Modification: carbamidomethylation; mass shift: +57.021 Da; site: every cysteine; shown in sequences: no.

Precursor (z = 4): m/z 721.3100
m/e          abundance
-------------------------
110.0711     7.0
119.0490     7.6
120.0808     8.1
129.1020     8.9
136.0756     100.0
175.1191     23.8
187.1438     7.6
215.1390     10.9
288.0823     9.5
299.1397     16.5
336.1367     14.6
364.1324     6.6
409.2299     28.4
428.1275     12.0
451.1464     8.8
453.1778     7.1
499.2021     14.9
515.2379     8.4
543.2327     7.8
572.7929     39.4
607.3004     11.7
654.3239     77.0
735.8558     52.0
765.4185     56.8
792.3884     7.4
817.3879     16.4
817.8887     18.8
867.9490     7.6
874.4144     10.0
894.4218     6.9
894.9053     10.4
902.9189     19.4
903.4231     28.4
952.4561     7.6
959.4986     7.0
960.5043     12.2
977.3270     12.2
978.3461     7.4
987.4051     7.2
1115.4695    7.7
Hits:
- [+42.0106]-CYYYDGDVGNYYYGQGHPMKPHR | 0.99
PTMs: acetylation on the N-terminus
Chemical formula: C130H172N34O38S2
Monoisotopic mass: 2881.2013 Da
Precursor error: +3.3 ppm
From protein: Histone deacetylase 1 (HDAC1, Q13547)
Protein positions: 12-34
Explained peaks:
- H immonium, 110.0711
- Y immonium, 136.0756
- y1, 175.1191
- int(DGD), 288.0823
- y3, 409.2299
- int(YDGD), 451.1464
- y10^2, 572.7929
- y11^2, 654.3239
- y12^2, 735.8558
- y6, 765.4185
- y13^2, 817.3879
- y13^2+i, 817.8887
- y14^2, 874.4144
- y15^2, 902.9189
- y15^2+i, 903.4231
- y16^2, 952.4561
- y8, 959.4986

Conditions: This one is from Homo sapiens. Fragmentation used: HCD.